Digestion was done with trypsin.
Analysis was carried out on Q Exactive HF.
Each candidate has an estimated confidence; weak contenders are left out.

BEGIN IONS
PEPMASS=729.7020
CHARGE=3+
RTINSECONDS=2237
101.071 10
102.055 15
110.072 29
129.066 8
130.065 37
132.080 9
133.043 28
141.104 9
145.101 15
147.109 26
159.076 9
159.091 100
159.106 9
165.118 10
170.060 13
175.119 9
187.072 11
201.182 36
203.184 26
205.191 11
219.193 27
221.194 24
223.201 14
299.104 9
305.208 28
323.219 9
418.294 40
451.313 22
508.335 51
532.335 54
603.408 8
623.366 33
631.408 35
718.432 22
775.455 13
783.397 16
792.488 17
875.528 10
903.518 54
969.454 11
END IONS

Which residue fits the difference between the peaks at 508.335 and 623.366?
With a residue mass of 115.027, asparagine (N) with deamidation matches the gap of 115.031.

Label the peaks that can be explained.
imm(W) at 159.091 | b6+ at 903.518 | b2+ at 532.335 | y2+ at 508.335 | b1+ at 418.294 | b3+ at 631.408 | y3+ at 623.366 | tag ion at 305.208 | imm(C(cam)) at 133.043 | b4+ at 718.432 | y1+ at 451.313 | y4+ at 783.397 | imm(E) at 102.055 | b5+ at 775.455 | y6+ at 969.454 | int EG at 187.072 | imm(Q) at 101.071 | int EG-CO at 159.076 | a3+ at 603.408

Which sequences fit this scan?
(+304.21)-INVSGQWEGEC(+57.02)N(+0.98)GK(+304.21), probability 99%

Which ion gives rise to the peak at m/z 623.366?
m/z 623.366 is y3+: the last 3 residues (NGK), charge 1+.

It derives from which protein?
Adapter molecule crk (A0A8C2XY62), residues 357 to 370; it is shared, with other genes numbering 1.